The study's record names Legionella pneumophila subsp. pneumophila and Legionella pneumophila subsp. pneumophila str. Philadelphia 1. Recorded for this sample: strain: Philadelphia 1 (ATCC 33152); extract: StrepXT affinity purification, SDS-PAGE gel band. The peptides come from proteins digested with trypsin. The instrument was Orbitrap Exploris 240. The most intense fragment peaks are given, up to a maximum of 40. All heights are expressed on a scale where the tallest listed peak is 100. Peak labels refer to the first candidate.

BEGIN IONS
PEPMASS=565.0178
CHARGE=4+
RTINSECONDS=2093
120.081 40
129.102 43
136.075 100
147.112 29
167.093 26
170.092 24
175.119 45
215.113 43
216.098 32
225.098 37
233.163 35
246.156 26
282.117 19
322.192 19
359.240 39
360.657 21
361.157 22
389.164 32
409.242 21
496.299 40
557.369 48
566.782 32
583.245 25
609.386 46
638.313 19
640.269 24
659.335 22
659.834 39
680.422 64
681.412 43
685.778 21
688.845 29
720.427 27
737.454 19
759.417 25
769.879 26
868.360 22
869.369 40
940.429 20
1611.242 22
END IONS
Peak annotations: 175.12 is y1 | 246.16 is y2 | 359.24 is y3 | 496.30 is y4 | 609.39 is y5 | 680.42 is y6 | 409.24 is y7^2 | 659.34 is y12^2 | 225.10 is b2 | 282.12 is b3 | 583.25 is b6 | 389.16 is b7^2 | 136.08 is imm Y
Top hit: HSGVSDH[Carbamidomethyl]YAENDAHALHLAR (long shot); alternatively HSGVSD[Carbamidomethyl]HYAENDAHALHLAR (long shot); alternatively H[Carbamidomethyl]SGVSDHYAENDAHALHLAR (long shot)